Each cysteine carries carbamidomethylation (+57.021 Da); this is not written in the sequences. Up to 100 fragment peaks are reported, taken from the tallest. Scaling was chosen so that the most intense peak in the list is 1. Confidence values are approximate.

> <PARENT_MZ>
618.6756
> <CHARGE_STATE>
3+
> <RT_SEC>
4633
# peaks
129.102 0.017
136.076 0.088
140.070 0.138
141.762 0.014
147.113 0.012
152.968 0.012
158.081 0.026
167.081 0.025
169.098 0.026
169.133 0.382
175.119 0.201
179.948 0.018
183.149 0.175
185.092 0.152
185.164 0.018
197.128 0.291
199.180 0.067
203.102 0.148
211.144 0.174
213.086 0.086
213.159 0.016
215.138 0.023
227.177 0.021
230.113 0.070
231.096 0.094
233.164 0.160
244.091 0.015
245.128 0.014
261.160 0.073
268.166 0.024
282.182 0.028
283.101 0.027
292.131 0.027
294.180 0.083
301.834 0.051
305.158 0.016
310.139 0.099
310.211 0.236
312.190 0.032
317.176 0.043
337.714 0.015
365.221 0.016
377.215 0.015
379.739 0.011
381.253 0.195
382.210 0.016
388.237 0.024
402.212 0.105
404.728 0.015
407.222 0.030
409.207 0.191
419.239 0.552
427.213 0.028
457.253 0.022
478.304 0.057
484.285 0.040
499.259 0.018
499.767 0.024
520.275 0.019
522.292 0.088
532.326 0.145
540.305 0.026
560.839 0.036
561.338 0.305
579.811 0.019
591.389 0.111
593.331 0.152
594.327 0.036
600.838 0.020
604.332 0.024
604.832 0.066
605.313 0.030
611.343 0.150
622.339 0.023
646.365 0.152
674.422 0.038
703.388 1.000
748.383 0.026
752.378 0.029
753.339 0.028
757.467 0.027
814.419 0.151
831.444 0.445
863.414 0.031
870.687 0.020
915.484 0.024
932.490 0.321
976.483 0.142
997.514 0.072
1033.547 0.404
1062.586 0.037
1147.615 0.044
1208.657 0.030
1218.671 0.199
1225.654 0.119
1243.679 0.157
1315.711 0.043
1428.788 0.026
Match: ETPVLAPLTTQGNLPFR (99%)
PTMs: none
Molecular formula: C84H136N22O25
Calculated monoisotopic mass: 1853.0047 Da
Precursor mass error: +0.1 ppm
Matched intensity: 71%
Cleavages seen: 12 of 16
Protein match: tRNA-dihydrouridine(47) synthase [NAD(P)(+)] (SMACR_05742, A0A8S8ZJN4)
Taxon: Sordaria macrospora
Annotated peaks: 175.119 [y1], 419.239 [y3], 532.326 [y4], 646.365 [y5], 703.388 [y6], 831.444 [y7], 932.490 [y8], 1033.547 [y9], 1243.679 [y11], 622.339 [y11++], 231.096 [b2], 427.213 [b4], 540.305 [b5], 611.343 [b6], 1208.657 [b12], 305.158 [y2-NH3], 402.212 [y3-NH3], 814.419 [y7-NH3], 915.484 [y8-NH3], 1225.654 [y11-H2O], 213.086 [b2-H2O], 310.139 [b3-H2O], 409.207 [b4-H2O], 522.292 [b5-H2O], 593.331 [b6-H2O], 203.102 [a2], 169.098 [int(AP)], 169.133 [int(PV-CO)], 183.149 [int(PL-CO)], 185.164 [int(VL-CO)], 197.128 [int(PV)], 211.144 [int(PL)], 213.159 [int(VL)], 215.138 [int(LT)], 230.113 [int(TQ)], 245.128 [int(PF)], 282.182 [int(LAP)], 294.180 [int(PLT-H2O)], 310.211 [int(PVL)], 312.190 [int(PLT)], 382.210 [int(GNLP)], 478.304 [int(PVLAP)], 591.389 [int(PVLAPL)]

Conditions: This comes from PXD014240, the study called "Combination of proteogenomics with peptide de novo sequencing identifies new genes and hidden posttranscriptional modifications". Derived from Sordaria macrospora. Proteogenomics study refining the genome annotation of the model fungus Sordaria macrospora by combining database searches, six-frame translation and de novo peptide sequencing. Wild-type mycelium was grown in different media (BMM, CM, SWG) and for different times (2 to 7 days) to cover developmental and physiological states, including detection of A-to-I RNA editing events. Recorded for this sample: strain: R19027 (wild type); genotype: wild type; genome: PRJNA391581; material: mycelium; time: 7 days; medium: BMM liquid medium; method: trypsin digestion, pH 8. Enzymatic digestion was performed using trypsin.